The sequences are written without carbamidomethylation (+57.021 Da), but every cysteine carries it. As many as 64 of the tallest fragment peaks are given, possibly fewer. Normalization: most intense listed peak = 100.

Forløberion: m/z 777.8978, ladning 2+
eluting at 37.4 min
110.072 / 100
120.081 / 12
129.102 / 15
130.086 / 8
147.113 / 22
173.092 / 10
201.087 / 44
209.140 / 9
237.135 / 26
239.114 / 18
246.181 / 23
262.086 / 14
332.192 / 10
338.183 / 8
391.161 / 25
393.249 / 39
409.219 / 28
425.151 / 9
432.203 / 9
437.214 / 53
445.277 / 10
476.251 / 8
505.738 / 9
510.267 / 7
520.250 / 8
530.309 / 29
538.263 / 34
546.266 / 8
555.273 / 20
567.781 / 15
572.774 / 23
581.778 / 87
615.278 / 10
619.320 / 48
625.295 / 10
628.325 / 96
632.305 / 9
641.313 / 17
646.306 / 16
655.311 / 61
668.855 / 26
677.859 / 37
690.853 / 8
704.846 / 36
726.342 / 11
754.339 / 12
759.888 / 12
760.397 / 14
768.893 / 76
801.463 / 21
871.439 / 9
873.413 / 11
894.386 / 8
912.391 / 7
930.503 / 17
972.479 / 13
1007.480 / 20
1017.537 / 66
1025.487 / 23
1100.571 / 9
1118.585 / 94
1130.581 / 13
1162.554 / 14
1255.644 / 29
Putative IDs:
1) AEVHTSEGTLHFVK - 0.99
Modifications: none; Monoisotopic mass: 1553.7838 Da; Cleavages seen: 10 of 13; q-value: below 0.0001; Neutral mass: 1553.781 Da; Stretches of unproven order: A1-E2, G8-L10
Labelled peaks:
110.072 → immonium H
628.325 → y11^2
1118.585 → y10
581.778 → b11^2
768.893 → prec-H2O^2
1017.537 → y9
655.311 → b12^2
437.214 → b4
619.320 → y11-H2O^2
201.087 → b2
393.249 → y3
677.859 → y12^2
704.846 → b13^2
538.263 → b5
1255.644 → y11
530.309 → y4
409.219 → a4
668.855 → y12-H2O^2
237.135 → VH internal
1025.487 → b10
246.181 → y2
572.774 → b11-H2O^2
147.113 → y1
801.463 → y7
1007.480 → b10-H2O
239.114 → HT internal
930.503 → y8
646.306 → b12-H2O^2
129.102 → y1-H2O
1162.554 → b11
754.339 → b7
120.081 → immonium F
726.342 → a7
173.092 → a2
625.295 → b6
1100.571 → y10-H2O
209.140 → VH-CO internal
520.250 → b5-H2O
130.086 → y1-NH3
338.183 → VHT internal
510.267 → a5

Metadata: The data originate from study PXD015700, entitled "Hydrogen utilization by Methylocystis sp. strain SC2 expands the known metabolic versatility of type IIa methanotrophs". Sample origin: Methylocystis hydrogenophila. The sample: strain: SC2; material: cells. Enzyme used for proteolysis: trypsin. The spectra were recorded on Q Exactive.